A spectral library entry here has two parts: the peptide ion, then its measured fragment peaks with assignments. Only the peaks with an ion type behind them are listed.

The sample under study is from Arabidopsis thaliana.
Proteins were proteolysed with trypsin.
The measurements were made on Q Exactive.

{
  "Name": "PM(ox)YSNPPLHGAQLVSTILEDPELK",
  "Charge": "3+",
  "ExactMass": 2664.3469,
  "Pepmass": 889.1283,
  "ions": [[1029.073, 999, "y19++"], [1144.615, 732, "y10"], [1211.140, 588, "y22++"], [655.302, 429, "b12++"], [1612.875, 408, "y15"], [1243.683, 388, "y11"], [843.454, 351, "y7"], [711.849, 261, "b13++"], [1057.589, 214, "y9"], [609.224, 193, "b5"], [761.383, 177, "b14++"], [601.323, 159, "y5"], [1356.767, 156, "y12"], [846.419, 153, "b16-H2O++"], [591.269, 125, "b11++"], [956.534, 114, "y8"], [916.431, 112, "b8"], [555.762, 98, "b10++"], [730.362, 94, "y6"], [804.905, 84, "b15++"], [527.245, 78, "b9++"], [408.157, 70, "b3"], [1090.555, 65, "b20++"], [1053.503, 60, "b9"], [495.194, 40, "b4"]]
}
Confidence: fairly high
Alternatives: P(ox)MYSNPPLHGAQLVSTILEDPELK (very low)